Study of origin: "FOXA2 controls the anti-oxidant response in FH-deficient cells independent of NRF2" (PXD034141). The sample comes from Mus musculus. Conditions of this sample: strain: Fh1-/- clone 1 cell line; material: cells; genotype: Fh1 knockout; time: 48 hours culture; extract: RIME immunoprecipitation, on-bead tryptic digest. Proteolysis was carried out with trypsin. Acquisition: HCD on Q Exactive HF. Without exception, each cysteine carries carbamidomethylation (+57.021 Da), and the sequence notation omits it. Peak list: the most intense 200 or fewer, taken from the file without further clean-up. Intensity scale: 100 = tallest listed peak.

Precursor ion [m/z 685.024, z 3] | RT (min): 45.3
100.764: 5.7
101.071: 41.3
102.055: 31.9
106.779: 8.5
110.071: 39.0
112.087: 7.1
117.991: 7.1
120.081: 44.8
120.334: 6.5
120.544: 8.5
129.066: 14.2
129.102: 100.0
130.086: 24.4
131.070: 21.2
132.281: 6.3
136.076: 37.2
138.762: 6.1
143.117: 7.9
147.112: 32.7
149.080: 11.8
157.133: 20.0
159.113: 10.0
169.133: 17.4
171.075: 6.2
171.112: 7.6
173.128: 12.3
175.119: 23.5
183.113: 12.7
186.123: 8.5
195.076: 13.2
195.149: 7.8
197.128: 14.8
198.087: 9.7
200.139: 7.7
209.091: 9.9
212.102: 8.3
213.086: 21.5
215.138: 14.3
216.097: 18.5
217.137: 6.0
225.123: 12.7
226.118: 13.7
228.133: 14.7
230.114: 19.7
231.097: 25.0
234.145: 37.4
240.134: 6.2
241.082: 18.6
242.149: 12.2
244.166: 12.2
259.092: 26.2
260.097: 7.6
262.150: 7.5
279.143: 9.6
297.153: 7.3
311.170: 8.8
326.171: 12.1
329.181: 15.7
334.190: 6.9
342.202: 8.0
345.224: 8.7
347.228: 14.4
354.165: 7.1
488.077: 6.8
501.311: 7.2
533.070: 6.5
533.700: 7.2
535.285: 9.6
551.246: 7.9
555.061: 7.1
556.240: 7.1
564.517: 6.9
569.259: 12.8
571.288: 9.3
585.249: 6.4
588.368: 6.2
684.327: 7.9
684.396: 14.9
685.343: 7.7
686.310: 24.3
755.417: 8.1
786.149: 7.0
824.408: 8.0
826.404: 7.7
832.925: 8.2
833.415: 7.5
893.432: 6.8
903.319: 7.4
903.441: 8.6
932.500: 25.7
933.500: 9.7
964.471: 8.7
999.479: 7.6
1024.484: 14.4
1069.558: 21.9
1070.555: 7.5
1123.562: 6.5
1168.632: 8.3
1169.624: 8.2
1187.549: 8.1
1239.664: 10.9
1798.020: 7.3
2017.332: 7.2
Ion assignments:
mz,ion
101.071,immonium Q
102.055,a1
110.071,immonium H
129.102,y1-H2O
130.086,y1-NH3
147.112,y1
231.097,a2
234.145,y2
241.082,b2-H2O
259.092,b2
260.097,b2 iso1
311.170,internal LNT-H2O
329.181,internal LNT
347.228,y3
354.165,b3-H2O
535.285,y9++
569.259,b5-H2O
588.368,y5
832.925,y15-NH3++
932.500,y8
933.500,y8 iso1
1069.558,y9
1070.555,y9 iso1
1168.632,y10
1239.664,y11
Putative IDs:
* EELNTQVAVHSEQIQISK (99%)
Modifications: none; Theoretical neutral mass: 2052.0487 Da; Share of listed intensity explained: 39%; Bonds covered: 9 of 17; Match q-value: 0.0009; Measured neutral mass: 2052.050 Da; Cleavage: one end was not made by the enzyme